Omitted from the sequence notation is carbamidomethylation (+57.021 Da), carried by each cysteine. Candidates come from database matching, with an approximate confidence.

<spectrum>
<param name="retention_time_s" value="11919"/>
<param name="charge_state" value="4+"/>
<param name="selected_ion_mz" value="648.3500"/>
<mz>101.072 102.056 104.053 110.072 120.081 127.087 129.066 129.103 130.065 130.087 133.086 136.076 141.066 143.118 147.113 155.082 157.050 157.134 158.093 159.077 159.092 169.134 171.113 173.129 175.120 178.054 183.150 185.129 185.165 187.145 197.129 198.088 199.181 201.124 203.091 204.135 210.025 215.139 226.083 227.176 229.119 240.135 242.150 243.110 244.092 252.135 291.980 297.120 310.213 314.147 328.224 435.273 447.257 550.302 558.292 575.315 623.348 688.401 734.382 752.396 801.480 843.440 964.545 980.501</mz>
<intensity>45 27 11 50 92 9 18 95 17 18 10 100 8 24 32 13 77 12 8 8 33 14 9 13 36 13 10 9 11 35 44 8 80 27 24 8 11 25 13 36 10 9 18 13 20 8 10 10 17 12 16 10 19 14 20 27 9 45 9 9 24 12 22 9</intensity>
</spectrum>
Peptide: IITITGTQDQIQN(deam)AQYLLQNSVK, 0.30 / IITITGTQDQIQ(deam)NAQYLLQNSVK, 0.15 / IITITGTQDQIQNAQ(deam)YLLQNSVK, 0.15 / IITITGTQDQ(deam)IQNAQYLLQNSVK, 0.15 / none of these, 0.25
These differ only in where the modification sits.
Explained peaks for the leading candidate: Imm-Q = 101.072; y1-H2O = 129.103; y1-NH3 = 130.087; Imm-Y = 136.076; y1 = 147.113; a2 = 199.181; b2 = 227.176; b3-H2O = 310.213; b3 = 328.224; y4 = 447.257; y5-NH3 = 558.292; y5 = 575.315; y6 = 688.401; y7 = 801.480; y8 = 964.545

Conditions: The sample material stems from Homo sapiens. Sample conditions: material: peripheral blood mononuclear cells; treatment: inflammatory stimulation; extract: nuclear proteins; method: Q Exactive LC-MS/MS. Protease for the digest: trypsin. Fragmentation type: HCD.